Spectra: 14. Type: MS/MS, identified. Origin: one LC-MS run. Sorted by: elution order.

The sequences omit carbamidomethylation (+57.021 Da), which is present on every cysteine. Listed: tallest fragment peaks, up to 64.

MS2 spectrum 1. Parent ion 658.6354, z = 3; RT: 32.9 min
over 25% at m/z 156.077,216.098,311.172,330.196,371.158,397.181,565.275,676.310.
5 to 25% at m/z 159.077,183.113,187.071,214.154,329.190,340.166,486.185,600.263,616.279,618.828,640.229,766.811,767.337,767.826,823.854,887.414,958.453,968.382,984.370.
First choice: LSQLGEDDSAAGHQPAGPSH [0.90]
Calculated monoisotopic mass: 1972.8875 Da
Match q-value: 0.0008
Protein match: Transcriptional regulator, GntR-family (Rmet_1834, Q1LMB3)
Position in protein: 228-247
Peak annotations: y1 156.08, y3 340.17, y4 397.18, y6 565.28, y9 887.41, y10 958.45, y13^2 616.28, y16^2 766.81, y7-NH3 676.31, b2-H2O 183.11, b3-H2O 311.17, internal SA 159.08, internal GE 187.07, internal SQ 216.10

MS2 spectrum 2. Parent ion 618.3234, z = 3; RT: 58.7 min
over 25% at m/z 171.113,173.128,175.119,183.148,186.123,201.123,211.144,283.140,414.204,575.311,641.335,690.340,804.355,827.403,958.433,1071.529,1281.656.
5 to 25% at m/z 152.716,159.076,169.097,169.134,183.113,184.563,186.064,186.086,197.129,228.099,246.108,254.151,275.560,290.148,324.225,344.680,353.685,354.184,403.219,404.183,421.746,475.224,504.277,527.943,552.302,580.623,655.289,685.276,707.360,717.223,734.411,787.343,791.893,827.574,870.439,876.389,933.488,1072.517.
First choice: LSADGKPILMHDATLDR [0.99]
Calculated monoisotopic mass: 1851.9513 Da
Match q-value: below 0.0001
Protein match: Glycerophosphodiester phosphodiesterase, cytosolic (ugpQ, Q1LLP6)
Position in protein: 44-60
Peak annotations: y1 175.12, y2 290.15, y4 504.28, y5 575.31, y6 690.34, y7 827.40, y7^2 414.20, y8 958.43, y9 1071.53, y11 1281.66, y11^2 641.34, y14^3 527.94, y16^2 870.44, b2 201.12, b2-H2O 183.11, b3-H2O 254.15, a2 173.13, internal SA 159.08, internal PI-CO 183.15, internal GK 186.12, internal PI 211.14

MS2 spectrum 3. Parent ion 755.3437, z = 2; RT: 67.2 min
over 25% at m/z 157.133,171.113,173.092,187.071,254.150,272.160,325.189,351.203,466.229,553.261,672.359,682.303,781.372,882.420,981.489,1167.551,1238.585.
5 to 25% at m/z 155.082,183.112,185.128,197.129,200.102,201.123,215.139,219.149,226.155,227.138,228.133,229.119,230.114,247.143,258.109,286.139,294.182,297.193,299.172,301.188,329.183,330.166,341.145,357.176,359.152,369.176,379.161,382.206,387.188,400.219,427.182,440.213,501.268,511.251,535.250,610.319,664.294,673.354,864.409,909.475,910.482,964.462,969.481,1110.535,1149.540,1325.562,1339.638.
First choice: ALDDMYEPEEAVK [0.90]
Calculated monoisotopic mass: 1508.6705 Da
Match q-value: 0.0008
Protein match: ABC-type branched-chain amino acid transport system, periplasmic component (Rmet_3153, Q1LIK1)
Position in protein: 92-104
Peak annotations: y6 672.36, y8 964.46, y11 1325.56, b2 185.13, a2 157.13, a3 272.16

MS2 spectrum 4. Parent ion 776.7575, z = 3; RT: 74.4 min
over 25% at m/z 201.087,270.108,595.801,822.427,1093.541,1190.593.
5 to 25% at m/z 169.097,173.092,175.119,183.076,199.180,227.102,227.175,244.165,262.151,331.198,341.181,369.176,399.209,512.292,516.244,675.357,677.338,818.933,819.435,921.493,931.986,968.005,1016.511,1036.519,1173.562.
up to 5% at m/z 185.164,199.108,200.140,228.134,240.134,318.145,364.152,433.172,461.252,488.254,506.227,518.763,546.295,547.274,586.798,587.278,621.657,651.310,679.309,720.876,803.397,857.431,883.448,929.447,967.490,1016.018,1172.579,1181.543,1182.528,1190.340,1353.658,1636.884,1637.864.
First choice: ILAPAPEPVAEAARPDSQAISPK [0.90]
Calculated monoisotopic mass: 2327.2485 Da
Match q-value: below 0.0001
Protein match: Phage integrase / Tyr recombinase protein (int, Q1LH29)
Position in protein: 151-173
Peak annotations: y2 244.17, y3 331.20, y14^2 720.88, y16 1636.88, y16^2 818.93, y17^2 883.45, y18^2 931.99, y19^2 967.49, y20^2 1016.02, b2 227.18, a2 199.18, y16^2 M+1 819.44, y20^2 M+1 1016.51

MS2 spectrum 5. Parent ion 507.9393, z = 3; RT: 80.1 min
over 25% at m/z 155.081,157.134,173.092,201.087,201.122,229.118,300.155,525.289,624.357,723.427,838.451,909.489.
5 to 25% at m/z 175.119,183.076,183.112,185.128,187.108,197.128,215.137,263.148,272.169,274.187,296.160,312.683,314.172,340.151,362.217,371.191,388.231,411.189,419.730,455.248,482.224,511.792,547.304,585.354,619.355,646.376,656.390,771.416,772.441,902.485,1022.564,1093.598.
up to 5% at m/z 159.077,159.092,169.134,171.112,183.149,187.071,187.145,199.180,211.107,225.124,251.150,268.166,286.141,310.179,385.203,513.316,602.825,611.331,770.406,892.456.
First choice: AEVEALADVVHNVR [0.99]
Calculated monoisotopic mass: 1520.7947 Da
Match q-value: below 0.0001
Protein match: Flavin prenyltransferase UbiX (ubiX, Q1LIE9)
Position in protein: 61-74
Peak annotations: y1 175.12, y2 274.19, y3 388.23, y4 525.29, y4^2 263.15, y5 624.36, y5^2 312.68, y6 723.43, y6^2 362.22, y7 838.45, y7^2 419.73, y8 909.49, y8^2 455.25, y9 1022.56, y9^2 511.79, y10^2 547.30, b2 201.09, b3 300.16, y8-NH3 892.46, y11-H2O^2 602.83, b2-H2O 183.08, b4-H2O 411.19, b5-H2O 482.22, a2 173.09, internal AL-CO 157.13, internal AD-CO 159.08, internal AL 185.13, internal AD 187.07, internal EV-CO 201.12, internal EV-H2O 211.11, internal EV 229.12, internal ADV 286.14, internal EAL-H2O 296.16, internal EAL 314.17, internal ALAD 371.19

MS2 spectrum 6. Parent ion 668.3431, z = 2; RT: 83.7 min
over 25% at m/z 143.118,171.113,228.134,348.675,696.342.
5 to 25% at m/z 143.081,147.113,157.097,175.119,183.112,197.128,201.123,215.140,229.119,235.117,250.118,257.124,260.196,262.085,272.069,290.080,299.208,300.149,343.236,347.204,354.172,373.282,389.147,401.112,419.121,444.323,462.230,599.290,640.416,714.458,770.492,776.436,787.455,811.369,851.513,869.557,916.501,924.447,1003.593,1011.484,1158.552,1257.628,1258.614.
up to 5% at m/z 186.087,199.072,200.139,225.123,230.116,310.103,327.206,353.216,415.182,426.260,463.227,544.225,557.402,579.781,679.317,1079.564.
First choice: AANYEDDIALLK [0.90]
Calculated monoisotopic mass: 1334.6718 Da
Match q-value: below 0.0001
Protein match: 3-hydroxyacyl-coa dehydrogenase oxidoreductase protein (Rmet_0386, Q1LRF4)
Position in protein: 74-85
Peak annotations: y1 147.11, y2 260.20, y3 373.28, y4 444.32, y5 557.40, y7 787.46, y8 916.50, y9 1079.56, b2 143.08, b3 257.12
Probable second peptide in the scan: VAGVECEVFSLDPHDTAR/3 at m/z 667.98, with b2 171.11, y1 175.12, b3 228.13, y3 347.20, y4 462.23, y5 599.29, y6 696.34, y7 811.37, y8 924.45, y9 1011.48, y10 1158.55, y11 1257.63

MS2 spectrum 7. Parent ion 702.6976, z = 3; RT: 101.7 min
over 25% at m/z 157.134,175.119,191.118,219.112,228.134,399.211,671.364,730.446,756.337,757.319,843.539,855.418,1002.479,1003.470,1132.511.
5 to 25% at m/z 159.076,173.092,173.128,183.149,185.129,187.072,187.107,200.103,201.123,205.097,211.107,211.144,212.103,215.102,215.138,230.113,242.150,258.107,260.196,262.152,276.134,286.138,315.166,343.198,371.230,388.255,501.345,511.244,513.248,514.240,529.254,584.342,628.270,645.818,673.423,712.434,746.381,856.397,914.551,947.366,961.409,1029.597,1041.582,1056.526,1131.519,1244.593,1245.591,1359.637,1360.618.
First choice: VQSMTNTDTVDAIGTAIQIK [0.99]
Calculated monoisotopic mass: 2105.0674 Da
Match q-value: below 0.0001
Protein match: 4-hydroxy-3-methylbut-2-en-1-yl diphosphate synthase (flavodoxin) (ispG, Q1LLJ1)
Position in protein: 41-60
Peak annotations: y2 260.20, y3 388.26, y4 501.35, y6 673.42, y7 730.45, y8 843.54, y10 1029.60, b2 228.13, b3 315.17, y3-NH3 371.23, y7-H2O 712.43, b2-NH3 211.11, internal GTA-H2O 212.10, internal GTA 230.11, internal AIG 242.15, internal VDA 286.14, internal AIGT 343.20
Probable second peptide in the scan: AFGEATGLDLEFVQDNHSR/3 at m/z 702.67, with y1 175.12, b2 219.11, y2 262.15, b3 276.13, y3 399.21, y6 756.34, y8 1002.48, y9 1131.52, y10 1244.59, y11 1359.64

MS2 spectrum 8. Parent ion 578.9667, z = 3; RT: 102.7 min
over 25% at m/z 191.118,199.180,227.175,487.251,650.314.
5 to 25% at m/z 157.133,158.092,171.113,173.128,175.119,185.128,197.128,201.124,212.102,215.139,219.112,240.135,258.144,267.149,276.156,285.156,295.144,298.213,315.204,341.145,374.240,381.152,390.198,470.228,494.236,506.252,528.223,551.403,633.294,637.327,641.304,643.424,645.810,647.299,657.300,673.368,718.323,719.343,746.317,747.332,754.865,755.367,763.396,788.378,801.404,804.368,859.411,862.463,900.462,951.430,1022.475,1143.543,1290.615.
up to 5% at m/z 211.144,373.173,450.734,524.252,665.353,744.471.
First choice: LLAFFDQHIYPNEK [0.99]
Calculated monoisotopic mass: 1733.8777 Da
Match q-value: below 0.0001
Protein match: Acyl-CoA dehydrogenase (ACAD) (Rmet_0968, Q1LPS2)
Position in protein: 16-29
Peak annotations: y2 276.16, y3 390.20, y4 487.25, y5 650.31, y6 763.40, y7 900.46, y7^2 450.73, y9 1143.54, y10 1290.62, y10^2 645.81, y11^2 719.34, y12^2 754.87, b2 227.18, b3 298.21, y2-H2O 258.14, y3-NH3 373.17, y4-NH3 470.23, y5-NH3 633.29, y8-NH3^2 506.25, a2 199.18, internal LA-CO 157.13, internal LA 185.13, internal AF-CO 191.12, internal PN 212.10, internal AF 219.11, internal FF-CO 267.15, internal FF 295.14, internal PNE 341.15, internal DQH 381.15, internal DQHI 494.24, internal FDQH 528.22, y12^2 M+1 755.37

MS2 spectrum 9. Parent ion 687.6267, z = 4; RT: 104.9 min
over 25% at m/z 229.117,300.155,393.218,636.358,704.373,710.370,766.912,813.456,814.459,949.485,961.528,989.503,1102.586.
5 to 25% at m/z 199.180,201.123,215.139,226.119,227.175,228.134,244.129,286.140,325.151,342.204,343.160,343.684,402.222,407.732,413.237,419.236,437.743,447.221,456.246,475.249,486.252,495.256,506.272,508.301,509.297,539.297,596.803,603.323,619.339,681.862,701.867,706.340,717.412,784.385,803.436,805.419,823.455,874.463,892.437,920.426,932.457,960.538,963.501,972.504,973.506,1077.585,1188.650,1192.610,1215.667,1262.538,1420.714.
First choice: RYVSPTVADLLIGGLDKPTDQPVHR [0.99]
Calculated monoisotopic mass: 2746.4766 Da
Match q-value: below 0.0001
Protein match: Response regulator, NarL-family (Rmet_0090, Q1LSA0)
Position in protein: 123-147
Peak annotations: y4 508.30, y5 636.36, y8 949.49, y8^2 475.25, y9 1077.59, y9^2 539.30, y10 1192.61, y10^2 596.80, y12^2 681.86, y13^2 710.37, y14^2 766.91, y15^2 823.46, b3 419.24, b4 506.27, b5 603.32, b6 704.37, b7 803.44, b7^2 402.22, b8 874.46, b8^2 437.74, b9 989.50, b9^2 495.26, b10 1102.59, b11 1215.67, y5-NH3 619.34, y8-NH3 932.46, y13-NH3^2 701.87, y15-H2O^2 814.46, b6-H2O^2 343.68, b7-H2O^2 393.22, b9-H2O^2 486.25, internal LL-CO 199.18, internal TV 201.12, internal QP 226.12, internal LL 227.18, internal IGG 228.13, internal DL 229.12, internal DK 244.13, internal SPT 286.14, internal ADL 300.16, internal DLL 342.20, internal GGLD 343.16, internal ADLL 413.24, internal YVSP 447.22

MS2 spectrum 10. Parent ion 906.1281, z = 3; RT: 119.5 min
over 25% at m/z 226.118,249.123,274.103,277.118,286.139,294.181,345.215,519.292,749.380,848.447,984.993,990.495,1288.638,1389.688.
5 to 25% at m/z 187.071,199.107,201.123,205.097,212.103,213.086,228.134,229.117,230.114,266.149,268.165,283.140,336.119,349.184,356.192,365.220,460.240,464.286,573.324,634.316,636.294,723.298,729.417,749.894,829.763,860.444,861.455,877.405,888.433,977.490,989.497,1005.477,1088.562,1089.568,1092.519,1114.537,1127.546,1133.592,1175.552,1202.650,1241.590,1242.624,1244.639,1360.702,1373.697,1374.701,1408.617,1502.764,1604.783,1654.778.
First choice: AGTPPAVVQQINADINHIQDDPQFK [0.90]
Calculated monoisotopic mass: 2715.3616 Da
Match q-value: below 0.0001
Protein match: Extra-cytoplasmic solute receptor protein (bug, Q1LD59)
Position in protein: 258-282
Peak annotations: y2 294.18, y4 519.29, y5 634.32, y7 877.41, y8 990.50, y9 1127.55, y10 1241.59, y14 1654.78, y22^3 829.76, b3 230.11, b3-H2O 212.10, internal PPA 266.15, internal PAV 268.17, internal VQQ 356.19, internal PPAV 365.22, internal PPAVV 464.29

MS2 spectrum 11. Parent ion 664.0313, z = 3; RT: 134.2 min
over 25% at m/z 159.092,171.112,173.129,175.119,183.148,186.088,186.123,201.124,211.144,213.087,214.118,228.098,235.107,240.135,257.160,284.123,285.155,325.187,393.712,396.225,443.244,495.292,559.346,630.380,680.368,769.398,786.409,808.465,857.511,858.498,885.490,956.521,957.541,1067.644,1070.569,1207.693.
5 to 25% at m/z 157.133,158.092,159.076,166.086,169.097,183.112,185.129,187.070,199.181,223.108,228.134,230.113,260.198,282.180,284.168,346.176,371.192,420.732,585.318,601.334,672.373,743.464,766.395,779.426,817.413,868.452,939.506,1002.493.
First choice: LSYASSGVGTPLNLAGELIK [0.90]
Calculated monoisotopic mass: 1989.0783 Da
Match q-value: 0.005
Protein match: Extra-cytoplasmic Solute Receptor (bug, Q1LHA0)
Position in protein: 186-205
Peak annotations: y2 260.20, y5 559.35, y6 630.38, y7 743.46, y8 857.51, y10 1067.64, b2 201.12, y12-H2O 1207.69, b2-H2O 183.11, b3-H2O 346.18, b11-H2O 1002.49, a2 173.13

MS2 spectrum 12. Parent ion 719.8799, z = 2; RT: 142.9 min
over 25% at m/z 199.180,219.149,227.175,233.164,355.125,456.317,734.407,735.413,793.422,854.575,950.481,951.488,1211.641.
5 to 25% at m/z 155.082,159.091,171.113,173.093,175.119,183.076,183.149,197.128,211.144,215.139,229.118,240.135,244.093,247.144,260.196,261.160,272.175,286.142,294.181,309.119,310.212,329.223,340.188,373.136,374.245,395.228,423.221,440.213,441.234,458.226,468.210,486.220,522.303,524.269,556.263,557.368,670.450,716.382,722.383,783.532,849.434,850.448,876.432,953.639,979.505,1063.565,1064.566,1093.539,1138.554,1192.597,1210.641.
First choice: VFVNWAAELFSR [0.90]
Calculated monoisotopic mass: 1437.7405 Da
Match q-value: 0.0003
Protein match: Transcriptional regulator, LysR family (Rmet_4869, Q1LDP5)
Position in protein: 284-295
Peak annotations: y1 175.12, y4 522.30, y6 722.38, y7 793.42, y8 979.51, y9 1093.54, y10 1192.60, b2 247.14, a2 219.15, immonium W 159.09
Probable second peptide in the scan: ILFITDPLETFK/2 at m/z 718.91, with b2 227.18, y2 294.18, b3 374.25, y3 395.23, y4 524.27, y6 734.41, y7 849.43, y8 950.48, y9 1063.57, y10 1210.64

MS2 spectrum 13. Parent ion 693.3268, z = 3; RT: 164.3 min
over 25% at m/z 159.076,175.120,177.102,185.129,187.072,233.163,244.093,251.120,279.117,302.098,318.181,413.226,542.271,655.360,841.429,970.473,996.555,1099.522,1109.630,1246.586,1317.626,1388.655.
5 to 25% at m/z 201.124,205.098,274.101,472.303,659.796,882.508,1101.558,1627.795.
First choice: ADDAGFLAAFEEWIEHTR [0.99]
Calculated monoisotopic mass: 2076.9541 Da
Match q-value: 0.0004
Protein match: Hemerythrin-like protein (Rmet_2637, Q1LK12)
Position in protein: 47-64
Peak annotations: y1 175.12, y3 413.23, y4 542.27, y5 655.36, y6 841.43, y7 970.47, y8 1099.52, y9 1246.59, y10 1317.63, y11 1388.66, b2 187.07, b3 302.10, a2 159.08, a3 274.10, internal GF-CO 177.10, internal LA 185.13, internal GF 205.10, internal DAG 244.09, internal GFL 318.18

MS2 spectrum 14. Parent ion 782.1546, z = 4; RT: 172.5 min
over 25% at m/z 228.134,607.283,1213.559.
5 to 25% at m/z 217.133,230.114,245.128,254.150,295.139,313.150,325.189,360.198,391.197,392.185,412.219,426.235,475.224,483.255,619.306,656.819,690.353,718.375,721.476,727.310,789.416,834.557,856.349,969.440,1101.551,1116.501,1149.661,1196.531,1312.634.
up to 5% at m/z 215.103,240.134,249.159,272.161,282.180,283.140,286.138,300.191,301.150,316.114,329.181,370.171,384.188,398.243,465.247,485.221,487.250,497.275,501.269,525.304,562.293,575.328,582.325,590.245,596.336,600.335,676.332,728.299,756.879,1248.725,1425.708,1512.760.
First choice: VQYIDVAPSQIVSAAASLVPFLEHDDANR [0.99]
Calculated monoisotopic mass: 3124.5829 Da
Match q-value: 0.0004
Protein match: DNA-directed RNA polymerase subunit beta (rpoB, Q1LI20)
Position in protein: 656-684
Peak annotations: y3 360.20, y4 475.22, y5 590.25, y6 727.31, y7 856.35, y8 969.44, y8^2 485.22, y9 1116.50, y10 1213.56, y10^2 607.28, y11 1312.63, y11^2 656.82, y12 1425.71, y13^2 756.88, b2 228.13, b3 391.20, b5 619.31, b6 718.38, b7 789.42, b10 1101.55, y10-NH3 1196.53, b4-NH3 487.25, internal DV 215.10, internal PF-CO 217.13, internal SAA 230.11, internal PF 245.13, internal ASL-H2O 254.15, internal ASL 272.16, internal IVS-H2O 282.18, internal DVA 286.14, internal PSQ-H2O 295.14, internal IVS 300.19, internal SAAA 301.15, internal PSQ 313.15, internal SQI 329.18, internal APSQ 384.19, internal PSQI 426.24, internal PSQIV 525.30

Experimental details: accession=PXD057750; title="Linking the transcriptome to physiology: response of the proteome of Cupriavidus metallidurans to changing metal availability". Species: Cupriavidus metallidurans CH34. Experimental condition: medium: Tris-buffered mineral salt medium with sodium gluconate. The proteins underwent trypsin digestion. The measurements used Orbitrap Exploris 480 as the mass spectrometer and HCD for fragmentation.